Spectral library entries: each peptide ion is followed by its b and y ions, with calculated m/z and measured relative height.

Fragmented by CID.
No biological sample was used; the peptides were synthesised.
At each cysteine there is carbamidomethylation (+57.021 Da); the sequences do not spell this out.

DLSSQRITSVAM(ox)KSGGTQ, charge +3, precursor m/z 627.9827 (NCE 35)
229.118 77 b2
248.124 20 y2
289.151 2 y6²⁺
305.146 23 y3
316.150 39 b3
344.175 55 b6²⁺
362.167 38 y4
362.668 38 y7²⁺
398.187 196 y8²⁺
400.717 55 b7²⁺
403.182 11 b4
447.721 88 y9²⁺
449.199 161 y5
451.241 240 b8²⁺
491.237 132 y10²⁺
494.757 105 b9²⁺
531.241 60 b5
541.761 114 y11²⁺
544.291 419 b10²⁺
577.294 182 y6
579.809 471 b11²⁺
598.303 55 y12²⁺
653.327 175 b12²⁺
676.354 59 y13²⁺
687.342 42 b6
717.375 160 b13²⁺
724.329 476 y7
740.383 80 y14²⁺
760.891 233 b14²⁺
783.899 204 y15²⁺
789.401 263 b15²⁺
795.367 506 y8
800.426 94 b7
817.912 327 b16²⁺
827.415 999 y16²⁺
868.436 912 b17²⁺
883.957 12 y17²⁺
894.435 71 y9
901.474 130 b8
981.467 117 y10
988.506 84 b9
1082.515 26 y11
1087.574 176 b10
1158.611 32 b11
1305.647 19 b12

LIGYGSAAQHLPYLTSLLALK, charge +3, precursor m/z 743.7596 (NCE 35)
227.175 18 b2
260.197 1 y2
279.205 1 y5²⁺
284.197 11 b3
331.234 5 y3
373.245 1 y7²⁺
444.318 4 y4
447.260 13 b4
499.756 20 b10²⁺
511.318 1 y9²⁺
556.298 30 b11²⁺
557.402 10 y5
559.845 42 y10²⁺
591.314 7 b6
604.825 5 b12²⁺
616.387 8 y11²⁺
644.434 16 y6
662.351 20 b7
684.916 19 y12²⁺
686.356 22 b13²⁺
733.388 6 b8
742.898 1 b14²⁺
748.945 2 y13²⁺
784.464 33 y14²⁺
819.983 31 y15²⁺
836.938 7 b16²⁺
858.566 16 y8
861.446 3 b9
863.499 38 y16²⁺
892.009 228 y17²⁺
893.480 57 b17²⁺
973.541 72 y18²⁺
998.505 9 b10
1002.052 999 y19²⁺
1021.629 8 y9
1042.083 1 b20²⁺
1111.589 17 b11
1118.682 82 y10
1208.642 1 b12
1231.766 5 y11
1368.825 2 y12
1371.706 1 b13
1496.884 1 y13
1567.921 1 y14
1672.869 1 b16
1725.990 1 y16

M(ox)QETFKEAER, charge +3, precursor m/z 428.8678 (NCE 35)
175.119 93 y1
252.624 10 y4²⁺
276.101 108 b2
304.162 64 y2
316.672 129 y5²⁺
375.199 209 y3
390.206 144 y6²⁺
391.181 24 b6²⁺
405.144 66 b3
440.730 593 y7²⁺
455.702 31 b7²⁺
491.221 15 b8²⁺
504.241 303 y4
505.251 999 y8²⁺
555.742 34 b9²⁺
569.280 281 y9²⁺
632.336 32 y5
653.260 33 b5
779.405 1 y6
781.355 14 b6
880.452 1 y7
981.435 1 b8

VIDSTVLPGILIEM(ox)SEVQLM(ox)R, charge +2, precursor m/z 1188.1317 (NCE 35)
415.219 3 b4
435.238 21 y3
516.266 16 b5
563.297 60 y4
615.335 89 b6
634.305 3 y10²⁺
662.365 31 y5
690.847 1 y11²⁺
728.419 92 b7
747.389 6 y12²⁺
775.899 1 y13²⁺
791.408 21 y6
824.426 59 y14²⁺
825.472 7 b8
878.440 44 y7
880.968 60 y15²⁺
882.493 25 b9
930.502 1 y16²⁺
981.026 11 y17²⁺
995.577 75 b10
1024.542 8 y18²⁺
1025.475 52 y8
1082.055 23 y19²⁺
1108.661 52 b11
1138.597 10 y20²⁺
1154.518 153 y9
1221.745 25 b12
1267.602 131 y10
1350.788 29 b13
1380.686 208 y11
1493.770 33 y12
1497.823 14 b14
1550.792 25 y13
1584.855 22 b15
1647.844 999 y14
1713.898 25 b16
1760.928 207 y15
1812.966 71 b17
1859.997 21 y16
1941.025 31 b18
1961.045 1 y17